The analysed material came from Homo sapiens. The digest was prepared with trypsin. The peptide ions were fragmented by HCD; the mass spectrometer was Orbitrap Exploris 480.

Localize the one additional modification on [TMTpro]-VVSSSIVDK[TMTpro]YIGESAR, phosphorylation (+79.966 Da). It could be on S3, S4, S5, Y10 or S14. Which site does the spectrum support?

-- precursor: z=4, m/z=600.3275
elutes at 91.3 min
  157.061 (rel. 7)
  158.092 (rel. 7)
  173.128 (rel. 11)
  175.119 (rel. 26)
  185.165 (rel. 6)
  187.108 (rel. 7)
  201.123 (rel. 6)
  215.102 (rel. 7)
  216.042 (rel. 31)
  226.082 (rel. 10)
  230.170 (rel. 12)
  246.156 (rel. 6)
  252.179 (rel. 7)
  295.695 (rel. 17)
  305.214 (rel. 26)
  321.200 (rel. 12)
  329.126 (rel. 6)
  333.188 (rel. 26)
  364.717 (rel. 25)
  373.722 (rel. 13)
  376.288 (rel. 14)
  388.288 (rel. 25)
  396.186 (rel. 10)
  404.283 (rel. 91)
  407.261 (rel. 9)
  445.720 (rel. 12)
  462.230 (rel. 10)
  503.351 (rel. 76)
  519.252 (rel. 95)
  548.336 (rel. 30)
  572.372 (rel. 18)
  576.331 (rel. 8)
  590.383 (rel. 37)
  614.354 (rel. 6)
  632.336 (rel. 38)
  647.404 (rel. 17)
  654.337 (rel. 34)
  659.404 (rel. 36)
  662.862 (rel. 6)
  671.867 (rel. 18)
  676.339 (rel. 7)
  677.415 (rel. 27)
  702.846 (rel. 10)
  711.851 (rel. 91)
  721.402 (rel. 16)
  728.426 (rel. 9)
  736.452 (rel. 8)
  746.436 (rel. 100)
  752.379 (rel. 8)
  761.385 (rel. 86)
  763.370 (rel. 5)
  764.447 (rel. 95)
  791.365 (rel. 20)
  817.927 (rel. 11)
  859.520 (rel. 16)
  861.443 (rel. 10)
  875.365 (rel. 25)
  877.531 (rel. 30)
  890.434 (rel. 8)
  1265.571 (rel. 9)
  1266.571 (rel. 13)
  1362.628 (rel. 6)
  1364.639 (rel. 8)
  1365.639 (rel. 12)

Modified at Y10: [TMTpro]-VVSSSIVDK[TMTpro]Y[Phospho]IGESAR. The signal assigned to y3 at 333.188, y5 at 519.252 and y6 at 632.336 is compatible with Y10 and not with S14. Ion evidence (y9(2+) at 711.851, y10(2+) at 761.385 and b5 at 764.447) fits Y10, not S5. Ion(s) y9(2+) at 711.851, y10(2+) at 761.385 and b5 at 764.447: match for Y10, no match for S4.

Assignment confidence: almost certain, 99%
Fragment annotation:
  158.09 y1-17
  173.13 internal SI-28
  175.12 y1
  187.11 internal VS
  201.12 internal SI
  215.10 internal VD
  216.04 imm. Y(ph)
  246.16 y2
  305.21 intact tag
  333.19 y3
  376.29 a1
  404.28 b1
  462.23 y4
  503.35 b2
  519.25 y5
  548.34 internal DK[TMTpro]
  572.37 b3-18
  590.38 b3
  632.34 y6
  647.40 internal VDK[TMTpro]
  654.34 y8(2+)
  659.40 b4-18
  676.34 internal K[TMTpro]Y[Phospho]
  677.42 b4
  702.85 y9-18(2+)
  711.85 y9(2+)
  736.45 a5
  746.44 b5-18
  752.38 y10-18(2+)
  761.39 y10(2+)
  764.45 b5
  791.37 internal DK[TMTpro]Y[Phospho]
  817.93 y11(2+)
  859.52 b6-18
  861.44 y12(2+)
  875.37 y7
  877.53 b6
  890.43 internal VDK[TMTpro]Y[Phospho]